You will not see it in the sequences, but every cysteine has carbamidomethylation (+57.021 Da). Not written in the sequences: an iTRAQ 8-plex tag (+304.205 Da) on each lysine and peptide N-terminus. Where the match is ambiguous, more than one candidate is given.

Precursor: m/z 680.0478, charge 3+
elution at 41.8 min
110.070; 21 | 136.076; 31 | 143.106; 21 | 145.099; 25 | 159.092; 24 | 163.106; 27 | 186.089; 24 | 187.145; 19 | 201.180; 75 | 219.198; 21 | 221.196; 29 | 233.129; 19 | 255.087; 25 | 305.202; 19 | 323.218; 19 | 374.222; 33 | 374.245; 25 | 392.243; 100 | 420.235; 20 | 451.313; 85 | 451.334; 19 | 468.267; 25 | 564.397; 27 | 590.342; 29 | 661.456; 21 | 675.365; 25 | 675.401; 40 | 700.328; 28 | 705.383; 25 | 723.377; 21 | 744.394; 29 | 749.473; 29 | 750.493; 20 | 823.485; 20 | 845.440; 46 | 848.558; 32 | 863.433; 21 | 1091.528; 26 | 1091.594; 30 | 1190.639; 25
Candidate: SPWSTIDVVGQIK (confidence 0.99)
Elemental formula: C79[13C]14H152N22[15N]2O26; Monoisotopic mass: 2037.1720 Da; Mass error: -24.7 ppm; Intensity explained: 39%; Bonds covered: 7 of 12; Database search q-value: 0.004; Residues whose order the peaks leave open: P2-W3, S4-T5, I6-V8, G10-Q11
Peak labels: 451.313 y1, 564.397 y2, 749.473 y4, 848.558 y5, 392.243 b1, 675.365 b3, 863.433 b5, 1190.639 b8, 744.394 b4-18, 845.440 b5-18, 700.328 internal PWSTID, 159.092 imm(W)

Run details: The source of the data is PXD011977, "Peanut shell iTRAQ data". Biological source: Arachis hypogaea. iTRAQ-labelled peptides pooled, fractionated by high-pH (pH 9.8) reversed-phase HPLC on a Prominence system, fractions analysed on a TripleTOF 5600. The sample: run type: fraction series; material: shell; extract: high-pH reversed-phase peptide fraction; itraq channels: mixed treatment conditions. The sample was digested using trypsin. The mass spectrometer used for acquisition was TripleTOF 5600.